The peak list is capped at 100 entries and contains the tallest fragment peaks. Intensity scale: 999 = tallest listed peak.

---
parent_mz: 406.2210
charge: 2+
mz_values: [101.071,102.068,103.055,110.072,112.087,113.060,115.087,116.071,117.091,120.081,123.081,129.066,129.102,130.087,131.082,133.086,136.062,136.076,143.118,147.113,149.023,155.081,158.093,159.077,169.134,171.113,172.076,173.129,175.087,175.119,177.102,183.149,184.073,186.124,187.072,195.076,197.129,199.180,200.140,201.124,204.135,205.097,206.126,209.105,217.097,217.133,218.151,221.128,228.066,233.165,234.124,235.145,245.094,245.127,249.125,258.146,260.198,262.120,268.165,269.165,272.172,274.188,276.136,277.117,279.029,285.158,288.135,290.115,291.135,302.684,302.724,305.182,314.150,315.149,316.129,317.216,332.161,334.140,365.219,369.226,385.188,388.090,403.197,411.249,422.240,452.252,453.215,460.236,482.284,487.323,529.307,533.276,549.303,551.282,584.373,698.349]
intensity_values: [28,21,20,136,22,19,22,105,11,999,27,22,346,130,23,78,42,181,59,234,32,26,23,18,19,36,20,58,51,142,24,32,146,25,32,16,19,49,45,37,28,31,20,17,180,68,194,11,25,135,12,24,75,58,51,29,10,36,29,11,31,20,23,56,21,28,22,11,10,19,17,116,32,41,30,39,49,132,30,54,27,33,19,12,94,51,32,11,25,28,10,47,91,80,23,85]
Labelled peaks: immonium F 120.081 | y1-H2O 129.102 | y1-NH3 130.087 | y1 147.113 | y2-H2O 200.140 | y2-NH3 201.124 | y2 218.151 | a2 233.165 | int. GFA 276.136 | int. FEG-H2O 316.129 | int. FEG 334.140 | y3 365.219 | y4 422.240 | y5-H2O 533.276 | y5 551.282 | y6 698.349
Proposed sequence: IFEGFAK
Estimated confidence: 0.99
Modified residues: none
Formula: C40H58N8O10
Calculated mass: 810.4276 Da
Precursor mass error: -0.2 ppm
Explained intensity: 45%
Bonds covered: 6 of 6
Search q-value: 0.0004
Organism: Neurospora crassa
Observed mass: 810.427 Da

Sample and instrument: Sample species: Neurospora crassa. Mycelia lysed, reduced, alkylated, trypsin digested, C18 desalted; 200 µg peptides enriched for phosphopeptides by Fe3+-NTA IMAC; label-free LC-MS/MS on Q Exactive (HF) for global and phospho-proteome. Sample conditions: strain: FGSC 2489; genotype: wild type; medium: Vogel's salts, pre-grown on 2% sucrose; treatment: glucomannodextrins; dose: 2 mM; time: 2 minute; extract: IMAC phosphopeptide enrichment. Proteolysis was carried out with trypsin.